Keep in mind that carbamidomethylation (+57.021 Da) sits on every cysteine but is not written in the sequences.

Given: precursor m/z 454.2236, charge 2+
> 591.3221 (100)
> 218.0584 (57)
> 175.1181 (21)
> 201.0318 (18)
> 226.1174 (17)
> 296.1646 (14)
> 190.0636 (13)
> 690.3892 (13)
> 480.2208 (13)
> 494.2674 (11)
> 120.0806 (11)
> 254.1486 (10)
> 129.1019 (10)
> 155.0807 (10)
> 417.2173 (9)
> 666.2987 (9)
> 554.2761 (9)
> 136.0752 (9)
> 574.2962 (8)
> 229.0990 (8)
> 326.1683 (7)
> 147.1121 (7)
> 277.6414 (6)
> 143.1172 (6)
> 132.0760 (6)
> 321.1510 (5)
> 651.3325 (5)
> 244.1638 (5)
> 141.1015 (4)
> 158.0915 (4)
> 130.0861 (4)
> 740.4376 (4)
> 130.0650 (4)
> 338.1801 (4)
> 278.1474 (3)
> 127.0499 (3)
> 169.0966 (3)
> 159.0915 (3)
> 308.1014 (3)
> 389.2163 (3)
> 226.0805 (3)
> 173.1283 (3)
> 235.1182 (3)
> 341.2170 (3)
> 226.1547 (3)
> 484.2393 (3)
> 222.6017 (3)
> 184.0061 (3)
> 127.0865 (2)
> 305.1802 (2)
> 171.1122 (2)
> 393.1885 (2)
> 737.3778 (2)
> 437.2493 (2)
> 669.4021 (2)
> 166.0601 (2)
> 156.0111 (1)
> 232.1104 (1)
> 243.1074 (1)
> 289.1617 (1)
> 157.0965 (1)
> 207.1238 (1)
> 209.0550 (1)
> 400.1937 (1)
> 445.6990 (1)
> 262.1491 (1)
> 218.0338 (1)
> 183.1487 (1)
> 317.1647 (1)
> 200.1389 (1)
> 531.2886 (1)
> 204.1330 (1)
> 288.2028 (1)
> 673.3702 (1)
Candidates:
- GCVPGVYR (0.99)
Calculated mass: 906.4382 Da
Matched intensity: 57%
Protein match: Speckle targeted PIP5K1A-regulated poly(A) polymerase (Tut1, Q8R3F9)
Residues: 353-360
Annotated peaks: y5 591.3221, b2 218.0584, y1 175.1181, y5^2+ 296.1646, a2 190.0636, y6 690.3892, y4 494.2674, int. VPG 254.1486, int. GV-CO 129.1019, int. PG 155.0807, immonium Y 136.0752, y5-NH3 574.2962, y2-NH3 321.1510, y1-NH3 158.0915, y2 338.1801, int. PG-CO 127.0865, y3 437.2493, int. GV 157.0965, y6-NH3 673.3702

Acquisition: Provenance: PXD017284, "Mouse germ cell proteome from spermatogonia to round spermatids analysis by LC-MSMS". The sample under study is from Mus musculus. The sample was digested using trypsin. Fragment spectra were generated by HCD and measured on Q Exactive HF.